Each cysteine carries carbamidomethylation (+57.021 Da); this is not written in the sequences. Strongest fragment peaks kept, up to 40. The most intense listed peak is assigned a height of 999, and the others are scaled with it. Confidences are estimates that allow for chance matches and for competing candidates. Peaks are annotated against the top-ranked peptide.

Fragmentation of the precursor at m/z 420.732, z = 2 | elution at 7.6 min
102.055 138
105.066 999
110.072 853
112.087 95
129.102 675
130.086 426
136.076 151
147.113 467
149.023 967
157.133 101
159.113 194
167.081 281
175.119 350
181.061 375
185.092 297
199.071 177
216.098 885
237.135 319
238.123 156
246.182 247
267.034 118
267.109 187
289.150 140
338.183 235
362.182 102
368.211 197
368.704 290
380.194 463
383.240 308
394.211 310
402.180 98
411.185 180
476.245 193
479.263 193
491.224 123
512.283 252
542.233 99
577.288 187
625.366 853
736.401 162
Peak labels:
m/z 147.113: y(1)
m/z 246.182: y(2)
m/z 383.240: y(3)
m/z 512.283: y(4)
m/z 625.366: y(5)
m/z 216.098: b(2)
m/z 129.102: y(1)-H2O
m/z 130.086: y(1)-NH3
m/z 736.401: y(6)-NH3
m/z 368.211: y(6)-H2O^2
m/z 368.704: y(6)-NH3^2
m/z 199.071: b(2)-NH3
m/z 362.182: int LEH-H2O
m/z 380.194: int LEH
m/z 479.263: int LEHV
m/z 102.055: imm. E
m/z 110.072: imm. H
Call: SQLEHVK
Match probability: 0.99
Mods: none
Matched intensity: 52%
Bond coverage: 5 of 6
Measured neutral mass: 839.449 Da
Peptide ends: one end was not made by the enzyme
Stretches of unproven order: S1-Q2

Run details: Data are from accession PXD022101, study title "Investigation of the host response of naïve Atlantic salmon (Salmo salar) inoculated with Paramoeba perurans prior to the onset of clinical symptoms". Organism(s): Salmo salar. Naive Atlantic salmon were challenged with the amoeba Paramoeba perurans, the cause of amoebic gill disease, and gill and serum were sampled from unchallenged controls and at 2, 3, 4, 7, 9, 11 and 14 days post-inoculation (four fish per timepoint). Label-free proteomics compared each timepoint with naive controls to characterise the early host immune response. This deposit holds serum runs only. Sample conditions: material: blood serum. enzyme=trypsin. MS2 spectra: HCD, acquired on Q Exactive.